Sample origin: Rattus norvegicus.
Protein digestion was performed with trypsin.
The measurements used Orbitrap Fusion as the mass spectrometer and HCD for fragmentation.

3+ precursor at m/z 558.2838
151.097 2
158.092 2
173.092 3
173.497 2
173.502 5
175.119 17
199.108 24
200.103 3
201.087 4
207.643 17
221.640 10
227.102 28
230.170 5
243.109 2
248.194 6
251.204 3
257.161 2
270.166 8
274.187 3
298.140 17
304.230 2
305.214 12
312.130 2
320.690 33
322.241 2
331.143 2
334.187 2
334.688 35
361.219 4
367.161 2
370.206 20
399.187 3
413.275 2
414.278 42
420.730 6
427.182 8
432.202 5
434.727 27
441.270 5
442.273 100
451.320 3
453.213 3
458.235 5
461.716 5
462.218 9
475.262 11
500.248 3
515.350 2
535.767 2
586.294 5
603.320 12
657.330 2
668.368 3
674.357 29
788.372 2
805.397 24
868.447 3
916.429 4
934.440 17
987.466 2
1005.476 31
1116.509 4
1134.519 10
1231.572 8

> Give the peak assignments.
158.092 → y1-NH3
173.092 → EA-CO internal
175.119 → y1
199.108 → PE-CO internal
200.103 → AQ internal
201.087 → EA internal
221.640 → b1 2+
227.102 → PE internal
243.109 → QN internal
257.161 → y2-NH3
270.166 → b2 2+
274.187 → y2
298.140 → PEA internal
305.214 → cleaved tag
331.143 → MAQ internal
334.688 → b3 2+
361.219 → y3
370.206 → b4 2+
414.278 → a1
427.182 → PEAE internal
434.727 → b5 2+
442.273 → b1
458.235 → y4-NH3
475.262 → y4
500.248 → b6 2+
535.767 → b7 2+
586.294 → y5-NH3
603.320 → y5
657.330 → y6-NH3
668.368 → b3
674.357 → y6
788.372 → y7-NH3
805.397 → y7
868.447 → b5
916.429 → y8-H2O
934.440 → y8
987.466 → y9-H2O
1005.476 → y9
1116.509 → y10-H2O
1134.519 → y10
1231.572 → y11

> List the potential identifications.
(+304.21)-HPEAEMAQNSVR
Confidence: 99%
Other possibilities: none in contention

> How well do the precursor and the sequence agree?
That is an error of -1.7 ppm, since the calculated m/z is 558.2847.

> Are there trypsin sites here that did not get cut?
Zero.

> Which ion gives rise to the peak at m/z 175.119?
m/z 175.119 represents y1, namely the last residue (R), charge 1+.

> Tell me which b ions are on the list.
b1, b2, b3, b4, b5, b6 and b7.